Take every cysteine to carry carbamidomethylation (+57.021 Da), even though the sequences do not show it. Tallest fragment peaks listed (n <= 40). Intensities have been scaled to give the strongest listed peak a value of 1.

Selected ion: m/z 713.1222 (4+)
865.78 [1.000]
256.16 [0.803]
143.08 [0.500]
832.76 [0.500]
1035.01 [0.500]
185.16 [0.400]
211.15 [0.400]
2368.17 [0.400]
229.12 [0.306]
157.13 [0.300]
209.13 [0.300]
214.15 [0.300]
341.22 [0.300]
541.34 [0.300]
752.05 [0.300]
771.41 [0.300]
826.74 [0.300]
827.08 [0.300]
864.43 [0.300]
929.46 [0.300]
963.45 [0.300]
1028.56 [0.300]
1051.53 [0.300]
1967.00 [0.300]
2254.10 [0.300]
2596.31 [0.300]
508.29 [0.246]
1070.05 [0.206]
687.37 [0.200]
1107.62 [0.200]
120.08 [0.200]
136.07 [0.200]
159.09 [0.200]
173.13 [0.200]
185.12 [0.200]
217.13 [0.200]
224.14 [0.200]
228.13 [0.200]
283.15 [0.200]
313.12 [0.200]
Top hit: AAIVQIDATPFKQWFETHYGQTLGK (confidence 0.60); or something unlisted (confidence 0.40)
Neutral mass: 2848.460 Da
Marked peaks:
ion	m/z
imm(F)	120.08
imm(Y)	136.07
b(2)	143.08
b(3)	256.16
internal IVQ	341.22
internal PFKQW	687.37
y(19)^3	752.05
y(18)^2	1070.05
y(16)	1967.00
y(19)	2254.10

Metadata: The sample: organism: Schwanniomyces etchellsii; strain: CECT 11406; material: yeast cells. The peptides result from digestion with trypsin. MS used: TripleTOF 6600+.